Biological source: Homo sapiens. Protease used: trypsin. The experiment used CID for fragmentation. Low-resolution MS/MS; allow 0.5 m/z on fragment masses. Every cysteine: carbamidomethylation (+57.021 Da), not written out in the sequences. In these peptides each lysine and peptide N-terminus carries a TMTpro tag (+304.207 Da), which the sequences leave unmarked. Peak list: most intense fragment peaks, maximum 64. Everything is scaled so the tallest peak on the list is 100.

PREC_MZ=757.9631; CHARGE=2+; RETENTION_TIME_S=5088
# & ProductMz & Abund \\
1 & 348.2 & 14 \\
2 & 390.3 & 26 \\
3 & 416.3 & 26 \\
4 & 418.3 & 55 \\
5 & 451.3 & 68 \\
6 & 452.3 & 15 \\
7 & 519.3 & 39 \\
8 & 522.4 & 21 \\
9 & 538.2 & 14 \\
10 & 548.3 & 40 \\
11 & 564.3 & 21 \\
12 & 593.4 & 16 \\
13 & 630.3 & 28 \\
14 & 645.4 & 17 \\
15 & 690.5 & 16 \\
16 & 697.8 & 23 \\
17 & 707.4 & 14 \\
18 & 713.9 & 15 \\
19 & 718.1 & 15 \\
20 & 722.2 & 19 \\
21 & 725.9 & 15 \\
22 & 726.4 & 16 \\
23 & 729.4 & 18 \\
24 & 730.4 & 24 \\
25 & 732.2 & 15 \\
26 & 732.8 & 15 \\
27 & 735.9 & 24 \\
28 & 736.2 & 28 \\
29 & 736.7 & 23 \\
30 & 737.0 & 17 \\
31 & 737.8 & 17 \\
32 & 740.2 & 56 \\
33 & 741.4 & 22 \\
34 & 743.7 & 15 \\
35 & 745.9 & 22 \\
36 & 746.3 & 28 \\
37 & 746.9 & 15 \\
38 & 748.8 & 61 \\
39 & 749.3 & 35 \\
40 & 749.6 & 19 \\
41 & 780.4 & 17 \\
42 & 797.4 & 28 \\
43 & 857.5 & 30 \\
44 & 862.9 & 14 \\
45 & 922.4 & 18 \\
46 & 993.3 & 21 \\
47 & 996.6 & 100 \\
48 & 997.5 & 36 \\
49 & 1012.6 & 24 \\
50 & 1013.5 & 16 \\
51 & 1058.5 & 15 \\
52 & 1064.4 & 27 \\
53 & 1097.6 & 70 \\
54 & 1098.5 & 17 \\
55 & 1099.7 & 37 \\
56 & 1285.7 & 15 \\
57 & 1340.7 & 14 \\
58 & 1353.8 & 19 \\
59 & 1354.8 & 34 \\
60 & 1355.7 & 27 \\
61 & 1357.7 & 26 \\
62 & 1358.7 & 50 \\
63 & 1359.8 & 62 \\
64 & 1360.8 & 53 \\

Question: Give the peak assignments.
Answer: [(416.3, "y3"), (996.6, "y8"), (1097.6, "y9"), (418.3, "b1"), (519.3, "b2"), (729.4, "b4"), (857.5, "b5"), (1099.7, "b7"), (1340.7, "b9"), (390.3, "a1"), (748.8, "precursor-H2O^2"), (997.5, "y8 13C"), (1098.5, "y9 13C")]

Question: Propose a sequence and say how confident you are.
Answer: {"LTPLQLEIQR": 0.98}

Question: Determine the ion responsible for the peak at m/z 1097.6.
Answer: At m/z 1097.6: y9, corresponding to the last 9 residues (TPLQLEIQR), charge 1+.